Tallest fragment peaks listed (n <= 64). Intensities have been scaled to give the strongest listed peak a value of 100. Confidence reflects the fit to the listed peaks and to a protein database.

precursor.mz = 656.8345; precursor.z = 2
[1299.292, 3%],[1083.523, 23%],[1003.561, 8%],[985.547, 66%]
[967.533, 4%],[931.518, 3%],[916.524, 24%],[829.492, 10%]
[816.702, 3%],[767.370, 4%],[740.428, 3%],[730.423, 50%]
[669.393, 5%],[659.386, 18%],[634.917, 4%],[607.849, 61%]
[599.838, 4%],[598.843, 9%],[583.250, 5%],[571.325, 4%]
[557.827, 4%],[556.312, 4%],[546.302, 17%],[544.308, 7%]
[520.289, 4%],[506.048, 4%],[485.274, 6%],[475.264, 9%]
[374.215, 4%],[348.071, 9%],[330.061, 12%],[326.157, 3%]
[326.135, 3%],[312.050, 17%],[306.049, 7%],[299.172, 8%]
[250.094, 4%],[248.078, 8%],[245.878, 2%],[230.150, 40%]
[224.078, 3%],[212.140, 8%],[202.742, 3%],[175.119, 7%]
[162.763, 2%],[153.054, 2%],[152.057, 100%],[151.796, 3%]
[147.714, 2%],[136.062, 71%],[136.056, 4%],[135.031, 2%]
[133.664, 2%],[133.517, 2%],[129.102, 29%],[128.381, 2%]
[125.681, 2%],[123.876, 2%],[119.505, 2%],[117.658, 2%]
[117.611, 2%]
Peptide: TKS(ph)SVALATAQR, 98%
Mods: phosphorylation on S3 | Molecular formula: C51H94N17O21P | Calculated monoisotopic mass: 1311.6548 Da | Precursor error: -0.3 ppm | Explained intensity: 51% | Bond coverage: 9 of 11 | Order not shown by the fragments: T1-K2, A10-Q11
Ions assigned:
- 175.119: y1
- 212.140: b2-H2O
- 230.150: b2
- 299.172: b3-H3PO4
- 374.215: y3
- 475.264: y4
- 485.274: b5-H3PO4
- 546.302: y5
- 556.312: b6-H3PO4
- 583.250: b5
- 607.849: parent-H3PO4^2+
- 659.386: y6
- 669.393: b7-H3PO4
- 730.423: y7
- 740.428: b8-H3PO4
- 767.370: b7
- 829.492: y8
- 916.524: y9
- 985.547: y10-H3PO4
- 1083.523: y10

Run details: Species listed for the study: Saccharomyces cerevisiae and Homo sapiens. Sample details: extract: phosphopeptides (Fe(III)-IMAC enrichment). The experiment used Orbitrap Fusion Lumos as its mass spectrometer.